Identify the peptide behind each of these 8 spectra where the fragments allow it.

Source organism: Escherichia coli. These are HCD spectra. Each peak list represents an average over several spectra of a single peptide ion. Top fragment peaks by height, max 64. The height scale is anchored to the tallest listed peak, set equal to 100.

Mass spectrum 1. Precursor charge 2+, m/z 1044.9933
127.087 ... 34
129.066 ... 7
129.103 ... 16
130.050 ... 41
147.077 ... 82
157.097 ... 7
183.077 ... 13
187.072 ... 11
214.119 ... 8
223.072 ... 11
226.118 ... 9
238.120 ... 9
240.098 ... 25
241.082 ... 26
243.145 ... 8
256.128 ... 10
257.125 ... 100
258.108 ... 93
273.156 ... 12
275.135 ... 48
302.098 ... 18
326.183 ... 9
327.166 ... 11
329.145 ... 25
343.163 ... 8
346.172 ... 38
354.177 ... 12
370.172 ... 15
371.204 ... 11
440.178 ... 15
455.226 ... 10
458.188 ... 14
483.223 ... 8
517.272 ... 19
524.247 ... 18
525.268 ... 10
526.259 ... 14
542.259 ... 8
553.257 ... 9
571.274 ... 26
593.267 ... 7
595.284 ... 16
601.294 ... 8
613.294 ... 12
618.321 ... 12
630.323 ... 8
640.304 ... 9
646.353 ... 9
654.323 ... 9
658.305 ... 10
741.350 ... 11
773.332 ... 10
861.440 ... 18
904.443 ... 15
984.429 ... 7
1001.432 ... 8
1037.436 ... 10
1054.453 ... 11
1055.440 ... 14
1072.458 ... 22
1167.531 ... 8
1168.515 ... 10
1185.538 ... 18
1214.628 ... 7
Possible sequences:
- GVGEDISDGGNAISGAATK[Carbamyl]AQQ 99%
Calculated monoisotopic mass: 2087.9720 Da
Bond coverage: 15 of 21
Matched peaks:
m/z 147.077: y1
m/z 275.135: y2
m/z 346.172: y3
m/z 517.272: y4
m/z 618.321: y5
m/z 904.443: y9
m/z 630.323: y13^2+
m/z 157.097: b2
m/z 214.119: b3
m/z 343.163: b4
m/z 458.188: b5
m/z 571.274: b6
m/z 658.305: b7
m/z 773.332: b8
m/z 1072.458: b12
m/z 1185.538: b13
m/z 129.066: y1-H2O
m/z 130.050: y1-NH3
m/z 257.125: y2-H2O
m/z 258.108: y2-NH3
m/z 329.145: y3-NH3
m/z 601.294: y5-NH3
m/z 440.178: b5-H2O
m/z 553.257: b6-H2O
m/z 1054.453: b12-H2O
m/z 1167.531: b13-H2O
m/z 1168.515: b13-NH3
m/z 129.103: a2
m/z 187.072: internal-GE
m/z 243.145: internal-K[Carbamyl]A
m/z 273.156: internal-TK[Carbamyl]
m/z 302.098: internal-GED
m/z 371.204: internal-K[Carbamyl]AQ
m/z 1055.440: b12-H2O iso1

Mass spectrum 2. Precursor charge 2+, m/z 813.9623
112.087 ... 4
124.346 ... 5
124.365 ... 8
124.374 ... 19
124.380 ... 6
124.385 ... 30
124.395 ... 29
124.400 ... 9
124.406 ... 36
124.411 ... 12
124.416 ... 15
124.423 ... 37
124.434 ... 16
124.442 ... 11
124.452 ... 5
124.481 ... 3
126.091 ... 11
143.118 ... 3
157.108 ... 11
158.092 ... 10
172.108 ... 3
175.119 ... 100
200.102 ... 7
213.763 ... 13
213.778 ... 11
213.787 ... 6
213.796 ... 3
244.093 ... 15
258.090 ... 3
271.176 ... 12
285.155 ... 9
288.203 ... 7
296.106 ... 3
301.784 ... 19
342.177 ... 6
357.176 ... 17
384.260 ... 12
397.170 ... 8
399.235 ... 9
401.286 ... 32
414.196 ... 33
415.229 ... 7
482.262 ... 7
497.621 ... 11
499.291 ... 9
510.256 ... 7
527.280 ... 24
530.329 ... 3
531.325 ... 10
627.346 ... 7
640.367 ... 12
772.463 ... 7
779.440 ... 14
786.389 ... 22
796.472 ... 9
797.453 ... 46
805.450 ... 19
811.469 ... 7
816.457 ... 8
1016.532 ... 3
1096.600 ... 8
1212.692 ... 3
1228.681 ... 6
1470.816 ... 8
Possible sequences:
- RLELVAEVGEVKS[Acetyl]R 90%
Calculated monoisotopic mass: 1625.9101 Da
Bond coverage: 6 of 13
Matched peaks:
m/z 175.119: y1
m/z 531.325: y4
m/z 816.457: y7
m/z 1016.532: y9
m/z 1228.681: y11
m/z 1470.816: y13
m/z 399.235: b3
m/z 811.469: b7
m/z 1096.600: b10
m/z 157.108: y1-H2O
m/z 158.092: y1-NH3
m/z 415.229: y3-NH3
m/z 805.450: precursor-NH3^2+
m/z 357.176: internal-AEVG
m/z 112.087: Imm-R-NH3

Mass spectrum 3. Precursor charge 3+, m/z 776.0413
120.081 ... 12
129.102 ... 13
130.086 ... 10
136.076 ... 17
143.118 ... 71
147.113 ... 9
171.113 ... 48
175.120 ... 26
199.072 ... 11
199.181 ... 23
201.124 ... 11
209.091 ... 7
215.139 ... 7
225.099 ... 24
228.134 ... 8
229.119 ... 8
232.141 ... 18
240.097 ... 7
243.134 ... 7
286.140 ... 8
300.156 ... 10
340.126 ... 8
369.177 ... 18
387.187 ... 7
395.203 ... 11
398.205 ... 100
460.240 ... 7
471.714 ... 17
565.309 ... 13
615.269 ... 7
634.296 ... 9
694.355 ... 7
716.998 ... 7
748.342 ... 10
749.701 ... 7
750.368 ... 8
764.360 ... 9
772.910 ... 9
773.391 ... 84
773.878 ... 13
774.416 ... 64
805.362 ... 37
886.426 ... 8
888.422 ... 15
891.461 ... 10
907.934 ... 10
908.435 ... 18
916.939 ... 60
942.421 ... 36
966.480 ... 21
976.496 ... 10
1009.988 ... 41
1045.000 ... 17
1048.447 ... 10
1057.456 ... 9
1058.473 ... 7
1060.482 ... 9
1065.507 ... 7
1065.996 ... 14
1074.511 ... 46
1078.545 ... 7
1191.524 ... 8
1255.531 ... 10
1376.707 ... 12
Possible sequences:
- AVESEGGQLLITADHGNAEQMR 90%
Calculated monoisotopic mass: 2325.1019 Da
Bond coverage: 10 of 21
Matched peaks:
m/z 175.120: y1
m/z 634.296: y5
m/z 748.342: y6
m/z 805.362: y7
m/z 942.421: y8
m/z 471.714: y8^2+
m/z 1057.456: y9
m/z 615.269: y11^2+
m/z 171.113: b2
m/z 300.156: b3
m/z 387.187: b4
m/z 369.177: b4-H2O
m/z 966.480: b10-H2O
m/z 143.118: a2
m/z 1058.473: y9 iso1

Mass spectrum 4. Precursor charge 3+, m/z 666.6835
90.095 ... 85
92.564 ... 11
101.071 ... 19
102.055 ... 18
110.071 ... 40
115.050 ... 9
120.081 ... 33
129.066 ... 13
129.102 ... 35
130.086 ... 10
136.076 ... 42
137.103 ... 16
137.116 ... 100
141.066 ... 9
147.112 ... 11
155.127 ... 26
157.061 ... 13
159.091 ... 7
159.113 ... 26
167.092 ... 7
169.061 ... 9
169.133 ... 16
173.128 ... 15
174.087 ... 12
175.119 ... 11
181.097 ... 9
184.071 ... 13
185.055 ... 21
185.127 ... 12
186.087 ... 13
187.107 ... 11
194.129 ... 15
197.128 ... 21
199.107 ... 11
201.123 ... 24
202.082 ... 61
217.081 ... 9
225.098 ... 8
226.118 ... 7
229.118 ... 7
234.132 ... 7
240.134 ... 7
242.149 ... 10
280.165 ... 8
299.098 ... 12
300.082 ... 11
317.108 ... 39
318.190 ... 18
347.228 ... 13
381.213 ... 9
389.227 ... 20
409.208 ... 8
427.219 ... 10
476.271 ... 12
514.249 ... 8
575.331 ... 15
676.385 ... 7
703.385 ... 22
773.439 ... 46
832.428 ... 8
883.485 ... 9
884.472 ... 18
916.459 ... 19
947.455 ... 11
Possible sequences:
- LK[Label:13C(6)15N(2)]ELAAATSSADEGASVAYK[Label:13C(6)15N(2)] 90%
Calculated monoisotopic mass: 1997.0288 Da
Bond coverage: 7 of 19
Matched peaks:
m/z 155.127: y1
m/z 318.190: y2
m/z 389.227: y3
m/z 575.331: y5
m/z 703.385: y7
m/z 832.428: y8
m/z 947.455: y9
m/z 137.116: y1-H2O
m/z 102.055: Imm-E
m/z 136.076: Imm-Y

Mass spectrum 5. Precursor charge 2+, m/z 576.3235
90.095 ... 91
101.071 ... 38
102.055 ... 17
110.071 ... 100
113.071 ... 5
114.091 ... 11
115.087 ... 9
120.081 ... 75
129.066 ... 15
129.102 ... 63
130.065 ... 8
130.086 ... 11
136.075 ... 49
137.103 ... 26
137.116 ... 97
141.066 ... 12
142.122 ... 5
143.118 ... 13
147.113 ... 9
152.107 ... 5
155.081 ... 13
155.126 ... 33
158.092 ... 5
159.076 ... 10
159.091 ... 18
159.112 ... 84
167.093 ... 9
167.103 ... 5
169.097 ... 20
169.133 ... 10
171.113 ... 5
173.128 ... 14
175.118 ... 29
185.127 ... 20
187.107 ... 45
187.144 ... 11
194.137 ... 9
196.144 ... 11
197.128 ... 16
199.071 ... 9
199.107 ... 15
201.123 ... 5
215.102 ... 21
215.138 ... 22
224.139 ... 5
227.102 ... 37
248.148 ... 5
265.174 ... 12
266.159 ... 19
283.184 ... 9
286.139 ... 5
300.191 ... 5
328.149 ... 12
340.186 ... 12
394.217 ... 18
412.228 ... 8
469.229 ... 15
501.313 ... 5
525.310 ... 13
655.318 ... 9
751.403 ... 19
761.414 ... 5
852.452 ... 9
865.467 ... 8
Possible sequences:
- SVITPEIEQK[Label:13C(6)15N(2)] 99%
Calculated monoisotopic mass: 1150.6325 Da
Bond coverage: 7 of 9
Matched peaks:
m/z 155.126: y1
m/z 283.184: y2
m/z 412.228: y3
m/z 525.310: y4
m/z 751.403: y6
m/z 852.452: y7
m/z 187.107: b2
m/z 300.191: b3
m/z 137.116: y1-H2O
m/z 265.174: y2-H2O
m/z 266.159: y2-NH3
m/z 394.217: y3-H2O
m/z 169.097: b2-H2O
m/z 159.112: a2
m/z 328.149: internal-TPE
m/z 340.186: internal-PEI
m/z 469.229: internal-PEIE
m/z 101.071: Imm-Q
m/z 102.055: Imm-E

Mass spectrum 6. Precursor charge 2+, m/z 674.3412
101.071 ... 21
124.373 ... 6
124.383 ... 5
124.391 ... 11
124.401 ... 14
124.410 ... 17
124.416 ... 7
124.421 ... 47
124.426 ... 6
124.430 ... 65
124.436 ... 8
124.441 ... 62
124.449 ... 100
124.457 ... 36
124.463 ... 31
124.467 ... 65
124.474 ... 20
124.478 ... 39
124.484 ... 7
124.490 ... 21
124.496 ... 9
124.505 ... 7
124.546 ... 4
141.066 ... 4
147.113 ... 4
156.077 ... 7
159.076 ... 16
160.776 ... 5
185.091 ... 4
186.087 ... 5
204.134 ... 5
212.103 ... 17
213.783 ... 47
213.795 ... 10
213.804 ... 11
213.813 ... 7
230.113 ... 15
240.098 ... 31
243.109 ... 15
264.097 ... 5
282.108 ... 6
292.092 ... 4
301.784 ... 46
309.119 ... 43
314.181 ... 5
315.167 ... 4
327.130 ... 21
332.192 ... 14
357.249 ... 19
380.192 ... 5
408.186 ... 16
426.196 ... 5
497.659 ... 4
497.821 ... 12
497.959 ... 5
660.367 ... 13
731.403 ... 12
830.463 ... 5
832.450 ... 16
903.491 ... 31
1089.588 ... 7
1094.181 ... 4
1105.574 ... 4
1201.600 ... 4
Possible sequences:
- [Carboxymethyl]-EASVATATQVQGK 90%
Calculated monoisotopic mass: 1346.6678 Da
Bond coverage: 8 of 12
Matched peaks:
m/z 147.113: y1
m/z 204.134: y2
m/z 332.192: y3
m/z 660.367: y6
m/z 731.403: y7
m/z 832.450: y8
m/z 903.491: y9
m/z 1089.588: y11
m/z 314.181: y3-H2O
m/z 315.167: y3-NH3
m/z 101.071: Imm-Q

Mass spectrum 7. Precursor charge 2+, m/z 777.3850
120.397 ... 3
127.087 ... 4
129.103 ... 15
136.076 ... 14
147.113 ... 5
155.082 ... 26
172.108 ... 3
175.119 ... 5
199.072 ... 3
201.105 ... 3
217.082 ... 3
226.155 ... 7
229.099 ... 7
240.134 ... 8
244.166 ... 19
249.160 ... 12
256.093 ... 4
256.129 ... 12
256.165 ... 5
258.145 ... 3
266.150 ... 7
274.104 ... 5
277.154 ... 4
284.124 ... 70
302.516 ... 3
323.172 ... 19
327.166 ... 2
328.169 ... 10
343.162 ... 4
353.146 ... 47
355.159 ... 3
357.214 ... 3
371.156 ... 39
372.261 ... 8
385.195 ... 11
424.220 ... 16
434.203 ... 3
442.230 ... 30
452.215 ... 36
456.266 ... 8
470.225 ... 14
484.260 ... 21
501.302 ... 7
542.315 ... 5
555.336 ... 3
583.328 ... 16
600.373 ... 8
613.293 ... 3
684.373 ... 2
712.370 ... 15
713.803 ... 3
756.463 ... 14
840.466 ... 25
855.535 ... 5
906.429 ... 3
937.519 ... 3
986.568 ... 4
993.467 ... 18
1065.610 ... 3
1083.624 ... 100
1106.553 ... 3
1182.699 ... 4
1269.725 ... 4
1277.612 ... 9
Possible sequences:
- YLGNISEQTLMER 90%
Calculated monoisotopic mass: 1552.7555 Da
Bond coverage: 5 of 12
Matched peaks:
m/z 175.119: y1
m/z 906.429: y7
m/z 993.467: y8
m/z 1106.553: y9
m/z 1277.612: y11
m/z 277.154: b2
m/z 249.160: a2
m/z 136.076: Imm-Y

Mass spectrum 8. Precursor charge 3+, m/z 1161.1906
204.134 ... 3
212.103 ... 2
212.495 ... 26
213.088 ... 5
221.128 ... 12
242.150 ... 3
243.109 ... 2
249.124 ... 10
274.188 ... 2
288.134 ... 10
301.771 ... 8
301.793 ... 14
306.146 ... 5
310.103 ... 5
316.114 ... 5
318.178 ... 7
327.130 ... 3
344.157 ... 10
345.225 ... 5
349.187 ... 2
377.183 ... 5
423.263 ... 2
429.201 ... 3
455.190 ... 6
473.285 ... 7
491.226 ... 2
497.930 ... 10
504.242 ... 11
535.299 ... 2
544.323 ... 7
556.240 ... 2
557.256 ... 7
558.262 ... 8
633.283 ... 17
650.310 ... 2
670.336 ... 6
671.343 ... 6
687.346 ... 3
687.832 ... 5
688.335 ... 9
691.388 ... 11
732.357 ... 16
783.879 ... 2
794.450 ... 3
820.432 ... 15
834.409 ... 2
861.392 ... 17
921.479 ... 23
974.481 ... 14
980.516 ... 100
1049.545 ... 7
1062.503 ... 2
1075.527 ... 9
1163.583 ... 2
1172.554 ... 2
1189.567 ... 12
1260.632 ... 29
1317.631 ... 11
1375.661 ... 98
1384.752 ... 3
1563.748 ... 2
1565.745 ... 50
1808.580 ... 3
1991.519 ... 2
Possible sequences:
- DQT[Phospho]Y[Phospho]SLESFLNHVQKRDPNQTEFAQAVR 25%
- DQTY[Phospho]S[Phospho]LESFLNHVQKRDPNQTEFAQAVR 25%
- DQTY[Phospho]SLES[Phospho]FLNHVQKRDPNQTEFAQAVR 15%
- DQT[Phospho]YSLES[Phospho]FLNHVQKRDPNQTEFAQAVR 10%
The site of the modification is ambiguous.
Matched peaks for the first candidate:
m/z 274.188: y2
m/z 345.225: y3
m/z 473.285: y4
m/z 544.323: y5
m/z 691.388: y6
m/z 820.432: y7
m/z 921.479: y8
m/z 1049.545: y9
m/z 1163.583: y10
m/z 1260.632: y11
m/z 1375.661: y12
m/z 688.335: y12^2+
m/z 327.130: b3-H3PO4
m/z 344.157: internal-NQT
m/z 455.190: internal-DPNQ